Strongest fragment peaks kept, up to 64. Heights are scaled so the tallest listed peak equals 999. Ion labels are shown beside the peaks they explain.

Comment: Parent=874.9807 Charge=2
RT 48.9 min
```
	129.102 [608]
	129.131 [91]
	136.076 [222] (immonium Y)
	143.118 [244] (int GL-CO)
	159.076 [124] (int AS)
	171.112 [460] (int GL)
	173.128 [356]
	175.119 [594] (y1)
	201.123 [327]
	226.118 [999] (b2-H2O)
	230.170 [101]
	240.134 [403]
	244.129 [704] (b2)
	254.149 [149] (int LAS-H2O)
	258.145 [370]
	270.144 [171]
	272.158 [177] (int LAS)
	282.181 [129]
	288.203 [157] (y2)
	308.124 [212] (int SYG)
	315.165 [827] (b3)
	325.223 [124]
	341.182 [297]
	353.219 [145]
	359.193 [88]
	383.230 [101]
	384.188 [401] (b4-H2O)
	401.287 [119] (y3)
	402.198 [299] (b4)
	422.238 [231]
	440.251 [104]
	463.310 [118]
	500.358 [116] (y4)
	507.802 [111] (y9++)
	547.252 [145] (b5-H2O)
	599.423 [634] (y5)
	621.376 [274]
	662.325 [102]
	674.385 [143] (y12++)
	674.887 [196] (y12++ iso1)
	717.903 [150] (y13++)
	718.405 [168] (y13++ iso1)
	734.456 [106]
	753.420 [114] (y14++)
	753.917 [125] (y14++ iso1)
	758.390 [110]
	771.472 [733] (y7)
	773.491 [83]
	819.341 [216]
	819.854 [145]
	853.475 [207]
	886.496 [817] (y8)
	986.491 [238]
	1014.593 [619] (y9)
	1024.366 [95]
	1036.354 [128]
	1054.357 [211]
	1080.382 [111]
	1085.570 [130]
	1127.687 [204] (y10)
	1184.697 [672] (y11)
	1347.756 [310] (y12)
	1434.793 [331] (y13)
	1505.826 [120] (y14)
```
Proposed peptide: (carb)-SLASYGLKDGDVVILR
Confidence: very high
Mods: carbamylation on the N-terminus; Chemical formula: C77H129N21O25; Precursor error: -0.0 ppm; Explained intensity: 66%; Organism: Homo sapiens; Observed mass: 1747.947 Da

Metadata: The analysed material came from Homo sapiens. Experimental condition: material: lung tissue; clinical group: adjacent non-tumor lung; method: label-free LC-MS/MS, Q Exactive, basic reversed-phase fractionation; fraction: bRPLC fraction 01. Digestion of the proteins employed trypsin. MS/MS fragmentation: HCD.